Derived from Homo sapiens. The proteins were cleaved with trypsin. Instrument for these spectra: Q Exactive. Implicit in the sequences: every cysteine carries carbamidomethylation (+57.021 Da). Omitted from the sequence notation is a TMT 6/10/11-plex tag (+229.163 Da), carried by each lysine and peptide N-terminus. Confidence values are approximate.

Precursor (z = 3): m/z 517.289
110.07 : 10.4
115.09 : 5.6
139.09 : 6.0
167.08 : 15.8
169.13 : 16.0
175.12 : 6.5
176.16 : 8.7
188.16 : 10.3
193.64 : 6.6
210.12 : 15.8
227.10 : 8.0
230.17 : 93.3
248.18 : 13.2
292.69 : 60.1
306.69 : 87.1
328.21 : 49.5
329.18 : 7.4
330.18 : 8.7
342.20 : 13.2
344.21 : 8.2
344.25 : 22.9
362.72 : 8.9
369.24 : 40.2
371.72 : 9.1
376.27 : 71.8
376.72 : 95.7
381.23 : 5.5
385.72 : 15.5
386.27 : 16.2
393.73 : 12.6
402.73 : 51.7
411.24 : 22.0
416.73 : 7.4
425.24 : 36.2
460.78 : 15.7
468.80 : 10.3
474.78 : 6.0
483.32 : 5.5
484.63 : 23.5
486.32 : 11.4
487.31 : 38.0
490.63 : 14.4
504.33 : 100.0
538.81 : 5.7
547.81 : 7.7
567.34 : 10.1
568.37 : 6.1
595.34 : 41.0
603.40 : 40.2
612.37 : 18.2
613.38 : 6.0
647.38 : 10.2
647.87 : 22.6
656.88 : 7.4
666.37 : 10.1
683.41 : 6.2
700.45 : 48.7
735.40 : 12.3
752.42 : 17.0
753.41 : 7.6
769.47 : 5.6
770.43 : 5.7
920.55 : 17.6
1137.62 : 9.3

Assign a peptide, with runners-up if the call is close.
* RPEAS[Phospho]PVQK (0.99)

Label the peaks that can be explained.
193.64	b1^2
227.10	int(PE)
230.17	whole tag
306.69	b3^2
342.20	b4^2
376.27	y1
376.72	b5-H3PO4^2
386.27	b1
425.24	b6-H3PO4^2
474.78	b7-H3PO4^2
483.32	b2
484.63	parent-H3PO4^3
486.32	y2-H2O
487.31	y2-NH3
504.33	y2
538.81	b8-H3PO4^2
595.34	b3-NH3
603.40	y3
612.37	b3
666.37	b4-NH3
683.41	b4
700.45	y4
752.42	b5-H3PO4
769.47	y5-H3PO4

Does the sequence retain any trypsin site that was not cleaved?
No site was missed.

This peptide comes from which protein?
MAP7 domain-containing protein 1 (MAP7D1, Q3KQU3), residues 406 to 414.

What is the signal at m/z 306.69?
The ion observed at m/z 306.69 is b3^2. It represents the first 3 residues (RPE), charge 2+.